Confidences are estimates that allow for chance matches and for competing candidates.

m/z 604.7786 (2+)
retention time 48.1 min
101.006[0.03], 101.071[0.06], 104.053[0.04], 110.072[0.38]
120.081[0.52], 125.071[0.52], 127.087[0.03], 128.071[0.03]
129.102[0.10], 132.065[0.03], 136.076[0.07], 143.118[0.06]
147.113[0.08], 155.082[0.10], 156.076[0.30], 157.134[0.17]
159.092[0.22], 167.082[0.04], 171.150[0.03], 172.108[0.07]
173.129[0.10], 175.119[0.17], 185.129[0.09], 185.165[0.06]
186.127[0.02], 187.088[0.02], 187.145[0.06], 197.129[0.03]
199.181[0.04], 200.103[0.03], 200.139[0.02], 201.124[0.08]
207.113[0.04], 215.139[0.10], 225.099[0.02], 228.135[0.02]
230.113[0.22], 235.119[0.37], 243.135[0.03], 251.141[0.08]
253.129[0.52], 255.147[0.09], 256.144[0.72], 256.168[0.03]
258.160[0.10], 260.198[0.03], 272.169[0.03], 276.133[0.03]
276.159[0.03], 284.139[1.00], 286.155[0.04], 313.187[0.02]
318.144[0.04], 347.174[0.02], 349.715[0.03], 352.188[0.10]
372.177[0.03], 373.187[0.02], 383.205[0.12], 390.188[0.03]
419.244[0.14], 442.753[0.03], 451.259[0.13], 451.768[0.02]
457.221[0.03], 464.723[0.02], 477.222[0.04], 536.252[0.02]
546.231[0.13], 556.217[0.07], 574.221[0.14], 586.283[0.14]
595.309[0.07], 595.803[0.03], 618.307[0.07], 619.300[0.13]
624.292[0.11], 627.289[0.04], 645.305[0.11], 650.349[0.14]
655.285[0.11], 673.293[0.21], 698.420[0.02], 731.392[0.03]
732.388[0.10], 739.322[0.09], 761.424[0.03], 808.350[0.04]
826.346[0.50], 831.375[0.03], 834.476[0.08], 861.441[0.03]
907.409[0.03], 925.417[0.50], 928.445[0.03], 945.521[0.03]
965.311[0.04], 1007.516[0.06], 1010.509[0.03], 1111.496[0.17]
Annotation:
110.072 imm. H
120.081 imm. F
156.076 y1
159.092 imm. W
225.099 int(SH)
235.119 y2-H2O
253.129 y2
256.144 a2
258.160 int(WV-CO)
284.139 b2
286.155 int(WV)
372.177 y3-H2O
373.187 int(WVS)
383.205 b3
390.188 y3
477.222 y4
624.292 y5
739.322 y6
826.346 y7
907.409 y8-H2O
925.417 y8
1111.496 y9
Peptide matches: {"PWVSDFSHPH": "very high"}
PTMs: none
Chemical formula: C57H73N15O15
Calculated mass: 1207.5411 Da
Precursor mass error: +1.3 ppm
Explained intensity: 52%
Bonds covered: 9 of 9

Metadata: Species of origin: Homo sapiens. Peptide fragmentation: HCD.